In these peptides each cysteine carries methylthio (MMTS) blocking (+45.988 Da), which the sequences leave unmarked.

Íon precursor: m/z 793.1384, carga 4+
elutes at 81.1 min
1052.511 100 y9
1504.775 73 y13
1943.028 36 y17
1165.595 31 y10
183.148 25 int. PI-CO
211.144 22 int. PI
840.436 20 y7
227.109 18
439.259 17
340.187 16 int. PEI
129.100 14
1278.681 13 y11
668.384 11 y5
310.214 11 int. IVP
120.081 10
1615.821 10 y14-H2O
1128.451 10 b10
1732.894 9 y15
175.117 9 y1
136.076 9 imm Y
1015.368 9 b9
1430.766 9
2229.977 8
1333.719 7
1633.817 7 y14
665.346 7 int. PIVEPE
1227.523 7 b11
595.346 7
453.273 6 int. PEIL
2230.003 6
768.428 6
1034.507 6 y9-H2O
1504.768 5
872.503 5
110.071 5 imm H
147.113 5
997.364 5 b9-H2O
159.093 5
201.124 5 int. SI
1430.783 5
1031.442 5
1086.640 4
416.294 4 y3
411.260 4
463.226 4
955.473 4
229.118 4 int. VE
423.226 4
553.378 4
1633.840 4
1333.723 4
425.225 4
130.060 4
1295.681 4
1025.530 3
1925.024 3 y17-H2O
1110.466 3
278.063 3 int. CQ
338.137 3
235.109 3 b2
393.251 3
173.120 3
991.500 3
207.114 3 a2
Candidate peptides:
1. YASICQMN[+0.9840]GIVPIVEPEILPDGDHDLKR [0.90]
2. YASICQ[+0.9840]MNGIVPIVEPEILPDGDHDLKR [0.10]
Too few site-determining ions to place the modification firmly.
PTMs: deamidation on N8 | Chemical formula: C138H221N35O44S3 | Theoretical neutral mass: 3168.5294 Da | Precursor error: -1.5 ppm | Bonds covered: 14 of 27 | Observed mass: 3168.524 Da | Residues whose order the peaks leave open: Y1-A2, S3-G9, P12-I13, P16-E17, P20-D21, G22-D23, H24-D25, L26-K27

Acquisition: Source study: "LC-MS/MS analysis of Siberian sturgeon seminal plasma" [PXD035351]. The sample was obtained from Acipenser baerii. Experimental condition: material: seminal plasma; treatment: LH-RH injection. The peptides come from proteins digested with trypsin. Mass spectrometer used: Orbitrap Exploris 480.